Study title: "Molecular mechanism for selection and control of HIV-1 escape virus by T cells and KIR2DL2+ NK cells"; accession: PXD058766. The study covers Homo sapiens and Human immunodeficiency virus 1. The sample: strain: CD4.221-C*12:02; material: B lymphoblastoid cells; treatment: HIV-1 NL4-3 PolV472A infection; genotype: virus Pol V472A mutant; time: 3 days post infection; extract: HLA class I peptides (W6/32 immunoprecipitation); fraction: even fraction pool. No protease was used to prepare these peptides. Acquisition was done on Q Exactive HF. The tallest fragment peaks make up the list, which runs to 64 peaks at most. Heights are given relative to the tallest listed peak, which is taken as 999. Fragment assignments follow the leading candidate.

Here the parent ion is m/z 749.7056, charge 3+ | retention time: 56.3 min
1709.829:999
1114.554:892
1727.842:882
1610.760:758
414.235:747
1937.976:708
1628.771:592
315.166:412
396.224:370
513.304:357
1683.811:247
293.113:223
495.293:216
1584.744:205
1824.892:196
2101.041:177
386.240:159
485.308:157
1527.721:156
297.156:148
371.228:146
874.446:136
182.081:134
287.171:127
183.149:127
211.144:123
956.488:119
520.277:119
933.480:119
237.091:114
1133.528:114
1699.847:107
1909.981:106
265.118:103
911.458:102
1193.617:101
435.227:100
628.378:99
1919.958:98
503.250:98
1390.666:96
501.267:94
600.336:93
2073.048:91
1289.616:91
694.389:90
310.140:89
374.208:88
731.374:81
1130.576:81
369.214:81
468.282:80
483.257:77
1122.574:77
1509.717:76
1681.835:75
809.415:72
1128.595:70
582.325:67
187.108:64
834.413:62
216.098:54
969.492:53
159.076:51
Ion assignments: y2 (310.140), y4 (520.277), b6 (628.378), b8 (874.446), b11 (1133.528), b13 (1289.616), b14 (1390.666), b15 (1527.721), b16 (1628.771), b17 (1727.842), b18 (1824.892), b19 (1937.976), b19^2 (969.492), b20 (2101.041), b15-H2O (1509.717), b16-H2O (1610.760), b17-H2O (1709.829), b19-H2O (1919.958), a17 (1699.847), a19 (1909.981), a20 (2073.048), internal TG (159.076), internal PI-CO (183.149), internal PI (211.144), internal TGIV (371.228), internal PIY (374.208)
ID: RTTGIVMDSGDGVTHTVPIYE-[Amidated] (secure)
PTMs: amidation on the C-terminus; Molecular formula: C96H155N27O33S; Theoretical neutral mass: 2246.1001 Da; Mass error: -2.3 ppm; Share of listed intensity explained: 49%; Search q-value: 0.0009; Observed mass: 2246.095 Da